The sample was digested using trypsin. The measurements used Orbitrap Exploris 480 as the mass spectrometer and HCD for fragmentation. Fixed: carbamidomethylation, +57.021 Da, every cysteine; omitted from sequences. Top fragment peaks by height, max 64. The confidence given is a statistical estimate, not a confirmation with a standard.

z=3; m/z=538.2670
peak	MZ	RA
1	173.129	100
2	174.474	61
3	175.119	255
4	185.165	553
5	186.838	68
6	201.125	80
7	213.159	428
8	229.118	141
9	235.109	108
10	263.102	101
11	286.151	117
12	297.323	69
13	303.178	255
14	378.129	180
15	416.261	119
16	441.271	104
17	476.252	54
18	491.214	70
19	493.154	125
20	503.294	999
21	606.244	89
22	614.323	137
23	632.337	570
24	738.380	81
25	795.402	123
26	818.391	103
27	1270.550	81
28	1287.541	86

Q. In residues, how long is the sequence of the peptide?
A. The peptide is 13 residues long.

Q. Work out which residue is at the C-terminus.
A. Arginine, symbol R.

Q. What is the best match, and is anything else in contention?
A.
1. IVIDFDDYESLQR (confidence 0.99)

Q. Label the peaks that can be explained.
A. 173.13 SL-CO internal | 175.12 y(1) | 185.17 a(2) | 201.13 SL internal | 213.16 b(2) | 229.12 ID internal | 235.11 DF-CO internal | 263.10 DF internal | 286.15 y(2)-NH3 | 303.18 y(2) | 378.13 DFD internal | 416.26 y(3) | 441.27 b(4) | 491.21 IDFD internal | 493.15 DFDD internal | 503.29 y(4) | 614.32 y(5)-H2O | 632.34 y(5) | 795.40 y(6) | 818.39 b(7) | 1287.54 y(10)

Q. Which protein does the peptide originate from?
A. PAW domain-containing protein (RvY_06036-1, A0A1D1UX51, Ramazzottius varieornatus), residues 209 to 221.

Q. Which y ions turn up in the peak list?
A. y1, y2, y3, y4, y5, y6 and y10.